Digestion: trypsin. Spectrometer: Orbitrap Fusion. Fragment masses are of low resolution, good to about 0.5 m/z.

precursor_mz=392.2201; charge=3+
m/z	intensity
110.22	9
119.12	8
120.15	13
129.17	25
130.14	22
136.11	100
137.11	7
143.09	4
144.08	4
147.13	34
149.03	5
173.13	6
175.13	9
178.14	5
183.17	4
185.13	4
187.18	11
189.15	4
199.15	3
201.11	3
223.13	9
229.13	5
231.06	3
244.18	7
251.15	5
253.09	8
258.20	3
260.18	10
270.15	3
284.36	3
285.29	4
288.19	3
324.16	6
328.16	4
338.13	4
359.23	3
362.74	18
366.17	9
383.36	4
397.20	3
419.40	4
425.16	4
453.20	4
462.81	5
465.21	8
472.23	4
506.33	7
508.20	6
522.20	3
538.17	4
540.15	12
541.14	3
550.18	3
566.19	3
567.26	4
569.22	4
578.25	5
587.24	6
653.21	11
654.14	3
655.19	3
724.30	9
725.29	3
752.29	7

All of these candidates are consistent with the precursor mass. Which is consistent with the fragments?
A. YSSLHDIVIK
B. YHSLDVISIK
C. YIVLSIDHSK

YSSLHDIVIK, listed as A.

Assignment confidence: 0.99
Ion assignments: 110.22 [immonium H]; 129.17 [y1-H2O]; 136.11 [immonium Y]; 147.13 [y1]; 223.13 [a2]; 251.15 [b2]; 260.18 [y2]; 338.13 [b3]; 359.23 [y3]; 362.74 [y6++]; 462.81 [y8++]; 472.23 [y4]; 587.24 [y5]; 724.30 [y6]; 725.29 [y6 13C]